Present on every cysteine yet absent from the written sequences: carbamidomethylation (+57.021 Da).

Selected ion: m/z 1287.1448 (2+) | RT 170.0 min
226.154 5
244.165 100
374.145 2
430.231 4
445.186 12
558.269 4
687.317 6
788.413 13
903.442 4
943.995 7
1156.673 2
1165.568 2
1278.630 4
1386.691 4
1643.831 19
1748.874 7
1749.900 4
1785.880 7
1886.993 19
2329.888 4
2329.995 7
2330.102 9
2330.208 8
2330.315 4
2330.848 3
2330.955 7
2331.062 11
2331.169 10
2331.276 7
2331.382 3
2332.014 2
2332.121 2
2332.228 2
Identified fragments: 244.165 y2, 430.231 y4, 788.413 y8, 903.442 y9, 1886.993 y18, 943.995 y18++, 374.145 b3, 445.186 b4, 558.269 b5, 687.317 b6, 1785.880 b16, 1165.568 b22++, 226.154 y2-H2O, 1278.630 precursor-NH3++
Proposed sequence: CVNALEPFQKGDIVVDGTSIADPK
Confidence: 0.90
Modified residues: only the fixed ones | Formula: C112H181N29O38S | Calculated mass: 2572.2843 Da | Backbone bonds with an ion: 8 of 23 | Taxon: Pseudomonas putida | Observed mass: 2572.275 Da | Order not fixed by the main ion series: C1-N3, P7-V15, G17-I20, A21-D22, P23-K24

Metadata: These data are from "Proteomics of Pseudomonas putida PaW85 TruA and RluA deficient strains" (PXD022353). Material from Pseudomonas putida KT2440 was analysed. Recorded for this sample: strain: PaW85 (KT2440 isogenic); material: whole cells; genotype: truA deletion; medium: M9 glucose + casamino acids; time: mid-log phase. Cleaved with trypsin. Acquisition was done on LTQ Orbitrap XL.